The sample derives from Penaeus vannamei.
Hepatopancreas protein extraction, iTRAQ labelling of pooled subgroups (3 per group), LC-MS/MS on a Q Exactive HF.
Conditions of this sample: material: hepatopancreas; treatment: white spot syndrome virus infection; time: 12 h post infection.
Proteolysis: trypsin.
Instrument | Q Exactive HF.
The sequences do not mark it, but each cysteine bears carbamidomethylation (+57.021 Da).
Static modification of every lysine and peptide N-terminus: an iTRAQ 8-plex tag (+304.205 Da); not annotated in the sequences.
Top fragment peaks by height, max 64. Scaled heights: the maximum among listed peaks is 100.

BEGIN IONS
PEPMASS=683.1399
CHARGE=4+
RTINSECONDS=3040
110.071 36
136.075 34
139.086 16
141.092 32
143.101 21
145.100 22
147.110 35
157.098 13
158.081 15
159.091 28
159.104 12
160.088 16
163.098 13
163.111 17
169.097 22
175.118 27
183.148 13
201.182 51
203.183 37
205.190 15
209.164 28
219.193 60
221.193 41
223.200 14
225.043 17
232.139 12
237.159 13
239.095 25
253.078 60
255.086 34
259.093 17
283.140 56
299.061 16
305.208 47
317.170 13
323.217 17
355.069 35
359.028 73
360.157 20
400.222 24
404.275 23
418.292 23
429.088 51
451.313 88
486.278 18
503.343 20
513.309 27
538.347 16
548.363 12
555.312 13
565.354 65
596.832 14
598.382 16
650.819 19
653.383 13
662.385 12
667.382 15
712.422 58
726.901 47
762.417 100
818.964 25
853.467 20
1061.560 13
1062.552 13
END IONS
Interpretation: VVPLDGHSTLEALPANVFGGK
Conf.: confident
Elemental formula: C110[13C]14H201N31[15N]2O35 | Calculated monoisotopic mass: 2728.5373 Da | Protein: Putative chondroadherin-like protein (C7M84_004348, A0A423TKQ5)
Peaks accounted for: Imm-H 110.07; int(PAN) 283.14; tag ion 305.21; b1 404.28; y1 451.31; b2 503.34; b8(2+) 555.31; y3 565.35; b9-18(2+) 596.83; b10-18(2+) 653.38; b10(2+) 662.39; y4 712.42; b11(2+) 726.90; b12(2+) 762.42; b13(2+) 818.96